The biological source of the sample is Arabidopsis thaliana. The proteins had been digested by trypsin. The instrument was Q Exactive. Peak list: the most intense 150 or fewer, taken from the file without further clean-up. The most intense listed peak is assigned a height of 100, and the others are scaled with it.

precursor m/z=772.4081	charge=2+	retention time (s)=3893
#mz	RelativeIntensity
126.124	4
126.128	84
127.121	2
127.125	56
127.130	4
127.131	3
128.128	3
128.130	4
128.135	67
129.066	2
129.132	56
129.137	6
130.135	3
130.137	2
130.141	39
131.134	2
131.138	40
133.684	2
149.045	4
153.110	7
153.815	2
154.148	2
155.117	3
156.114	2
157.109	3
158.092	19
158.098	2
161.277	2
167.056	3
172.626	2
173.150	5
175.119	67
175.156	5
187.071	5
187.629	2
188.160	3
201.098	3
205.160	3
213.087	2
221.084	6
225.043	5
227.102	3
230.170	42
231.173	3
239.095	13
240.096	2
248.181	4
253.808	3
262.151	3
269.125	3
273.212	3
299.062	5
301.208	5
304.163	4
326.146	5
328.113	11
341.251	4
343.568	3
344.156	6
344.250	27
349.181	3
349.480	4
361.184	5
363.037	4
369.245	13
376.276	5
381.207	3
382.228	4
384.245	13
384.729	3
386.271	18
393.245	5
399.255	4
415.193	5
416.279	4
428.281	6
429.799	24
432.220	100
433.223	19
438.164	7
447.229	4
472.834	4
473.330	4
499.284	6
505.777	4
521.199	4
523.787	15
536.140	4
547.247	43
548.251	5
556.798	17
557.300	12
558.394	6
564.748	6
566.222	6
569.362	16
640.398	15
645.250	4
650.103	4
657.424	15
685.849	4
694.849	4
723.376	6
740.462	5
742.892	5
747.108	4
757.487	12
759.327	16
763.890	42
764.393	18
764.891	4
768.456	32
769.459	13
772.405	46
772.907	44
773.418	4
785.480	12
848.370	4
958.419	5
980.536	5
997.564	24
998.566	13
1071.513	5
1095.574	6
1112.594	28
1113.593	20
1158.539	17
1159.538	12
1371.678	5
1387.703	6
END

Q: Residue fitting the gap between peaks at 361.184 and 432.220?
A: The match is alanine (A): gap 71.036, residue mass 71.037.

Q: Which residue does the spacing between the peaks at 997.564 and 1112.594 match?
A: The spacing comes out at 115.030. That corresponds to aspartate (D), residue mass 115.027.

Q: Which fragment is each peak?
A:
175.119	y1 +R
304.163	y2 +E
361.184	y3 +G
432.220	y4 +A
547.247	y5 +D
759.327	y7 +PD
958.419	y9 +AQ
1071.513	y10 +I
1158.539	y11 +S
386.271	b1 +(+229.16)-R
657.424	b4 +SIA
785.480	b5 +Q
997.564	b7 +PD
499.284	b7++
1112.594	b8 +D
556.798	b8++
157.109	y1-H2O
158.092	y1-NH3
344.156	y3-NH3
415.193	y4-NH3
645.250	y6-NH3
569.362	b3-NH3
640.398	b4-NH3
768.456	b5-NH3
980.536	b7-NH3
558.394	a3
757.487	a5
763.890	precursor-NH3++
772.405	precursor++
129.066	int(AG)
187.071	int(DA)
213.087	int(PD)
328.113	int(PDD)
230.170	intact tag
126.124	tag reporter
126.128	tag reporter
127.121	tag reporter
127.125	tag reporter
127.130	tag reporter
127.131	tag reporter
128.128	tag reporter
128.130	tag reporter
128.135	tag reporter
129.132	tag reporter
129.137	tag reporter
130.135	tag reporter
130.137	tag reporter
130.141	tag reporter
131.134	tag reporter
131.138	tag reporter
231.173	intact tag 13C
433.223	y4 13C
548.251	y5 13C
557.300	b8++ 13C
764.393	precursor-NH3++ 13C
764.891	precursor-NH3++ 13C2
769.459	b5-NH3 13C
772.907	precursor++ 13C
998.566	b7 13C
1113.593	b8 13C
1159.538	y11 13C

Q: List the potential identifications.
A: (+229.16)-RSIAQPDDAGER
Confidence: 99%

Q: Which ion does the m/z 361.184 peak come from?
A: m/z 361.184 is assigned as y3, that is, the last 3 residues (GER), charge 1+.